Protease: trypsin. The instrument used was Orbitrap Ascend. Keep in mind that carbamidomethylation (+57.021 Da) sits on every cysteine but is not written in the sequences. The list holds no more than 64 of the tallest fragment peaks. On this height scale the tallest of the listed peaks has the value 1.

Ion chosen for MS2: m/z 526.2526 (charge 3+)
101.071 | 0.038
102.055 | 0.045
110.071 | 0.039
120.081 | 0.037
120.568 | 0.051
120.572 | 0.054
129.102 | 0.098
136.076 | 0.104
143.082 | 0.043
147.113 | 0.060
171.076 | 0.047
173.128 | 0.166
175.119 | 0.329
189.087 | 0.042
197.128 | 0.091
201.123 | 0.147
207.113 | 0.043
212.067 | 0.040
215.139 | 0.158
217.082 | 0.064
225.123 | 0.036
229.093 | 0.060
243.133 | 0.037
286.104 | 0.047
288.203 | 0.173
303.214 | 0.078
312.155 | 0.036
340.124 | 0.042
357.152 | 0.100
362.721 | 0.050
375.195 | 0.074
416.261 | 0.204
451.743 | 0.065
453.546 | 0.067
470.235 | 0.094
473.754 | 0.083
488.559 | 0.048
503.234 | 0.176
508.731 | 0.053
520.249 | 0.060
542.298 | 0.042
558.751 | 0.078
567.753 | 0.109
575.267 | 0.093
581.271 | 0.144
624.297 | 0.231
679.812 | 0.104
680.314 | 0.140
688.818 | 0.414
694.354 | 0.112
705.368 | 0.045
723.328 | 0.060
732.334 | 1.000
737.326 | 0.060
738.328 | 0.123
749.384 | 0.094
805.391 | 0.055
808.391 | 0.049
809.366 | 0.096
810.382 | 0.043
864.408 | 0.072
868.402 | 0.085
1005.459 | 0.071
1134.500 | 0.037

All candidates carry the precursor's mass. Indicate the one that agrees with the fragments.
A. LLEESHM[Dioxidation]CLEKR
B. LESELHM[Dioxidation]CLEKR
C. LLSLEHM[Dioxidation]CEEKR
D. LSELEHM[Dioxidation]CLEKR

The answer is LSELEHM[Dioxidation]CLEKR, option D. Matched b and y fragment ions: 7 for A, 9 for B, 4 for C and 12 for D.

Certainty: 0.90
Fragment assignments:
- 175.119: y1
- 303.214: y2
- 705.368: y5
- 868.402: y6
- 1005.459: y7
- 503.234: y7²⁺
- 1134.500: y8
- 567.753: y8²⁺
- 624.297: y9²⁺
- 688.818: y10²⁺
- 732.334: y11²⁺
- 488.559: y11³⁺
- 201.123: b2
- 558.751: y8-H2O²⁺
- 679.812: y10-H2O²⁺
- 723.328: y11-H2O²⁺
- 312.155: b3-H2O
- 173.128: a2
- 520.249: precursor-H2O³⁺
- 189.087: SE-CO internal
- 215.139: EL-CO internal
- 217.082: SE internal
- 225.123: EL-H2O internal
- 243.133: EL internal
- 102.055: E immonium
- 110.071: H immonium
- 680.314: y10-H2O²⁺+i